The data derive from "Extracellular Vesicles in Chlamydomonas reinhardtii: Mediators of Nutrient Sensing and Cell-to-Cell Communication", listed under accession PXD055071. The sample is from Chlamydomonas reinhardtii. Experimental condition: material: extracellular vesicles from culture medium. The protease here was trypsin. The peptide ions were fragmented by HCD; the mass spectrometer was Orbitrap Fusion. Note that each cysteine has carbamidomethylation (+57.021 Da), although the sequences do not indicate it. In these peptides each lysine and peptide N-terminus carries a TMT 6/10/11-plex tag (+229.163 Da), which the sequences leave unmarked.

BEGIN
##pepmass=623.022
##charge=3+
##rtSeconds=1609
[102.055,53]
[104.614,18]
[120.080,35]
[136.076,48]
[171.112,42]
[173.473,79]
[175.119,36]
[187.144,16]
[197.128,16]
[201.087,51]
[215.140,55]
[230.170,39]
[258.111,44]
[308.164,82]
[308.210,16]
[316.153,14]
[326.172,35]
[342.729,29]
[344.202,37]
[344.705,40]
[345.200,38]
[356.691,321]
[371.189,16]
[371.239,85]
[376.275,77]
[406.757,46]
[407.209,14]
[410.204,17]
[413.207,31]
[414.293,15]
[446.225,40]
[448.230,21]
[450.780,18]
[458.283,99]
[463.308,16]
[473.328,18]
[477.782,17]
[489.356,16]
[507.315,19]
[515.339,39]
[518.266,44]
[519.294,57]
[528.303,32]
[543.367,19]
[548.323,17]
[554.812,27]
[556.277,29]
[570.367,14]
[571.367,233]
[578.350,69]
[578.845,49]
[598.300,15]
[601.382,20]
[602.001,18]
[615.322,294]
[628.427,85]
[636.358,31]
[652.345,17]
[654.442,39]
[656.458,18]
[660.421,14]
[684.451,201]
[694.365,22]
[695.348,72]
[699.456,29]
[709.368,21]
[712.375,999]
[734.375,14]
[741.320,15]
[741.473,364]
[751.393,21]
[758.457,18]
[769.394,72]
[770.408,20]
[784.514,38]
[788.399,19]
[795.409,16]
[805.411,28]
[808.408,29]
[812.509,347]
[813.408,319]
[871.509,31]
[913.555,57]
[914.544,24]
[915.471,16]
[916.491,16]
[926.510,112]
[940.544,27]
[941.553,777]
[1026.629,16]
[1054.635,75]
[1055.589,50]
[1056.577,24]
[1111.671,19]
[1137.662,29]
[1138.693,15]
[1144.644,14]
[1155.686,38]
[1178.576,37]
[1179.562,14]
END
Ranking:
1. DIILGAEITPPSQQR (prob. 99%)
Modified residues: only the fixed ones
Chemical formula: C79[13C]4H140N21[15N]O26
Calculated monoisotopic mass: 1866.0414 Da
Matched intensity: 67%
Cleavages seen: 12 of 14
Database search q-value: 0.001
Protein: MPN domain-containing protein (CHLRE_01g016050v5, A0A2K3E5Q8)
Organism: Chlamydomonas reinhardtii
Assignments:
immonium E 102.06
internal-LG 171.11
y1 175.12
internal-IT-28 187.14
internal-IT-18 197.13
internal-AE 201.09
internal-IT 215.14
cleaved tag 230.17
internal-GAE 258.11
y5(2+) 308.16
b1 345.20
y6(2+) 356.69
internal-PPSQ 410.20
b2 458.28
y4 518.27
a3 543.37
b3 571.37
y5-17 598.30
y5 615.32
a4 656.46
b4 684.45
y6-18 694.37
y6-17 695.35
y6 712.38
b5 741.47
a6 784.51
y7-18 795.41
b6 812.51
a7 913.56
y8 926.51
b7 941.55
b8 1054.64
b9-18 1137.66
b9 1155.69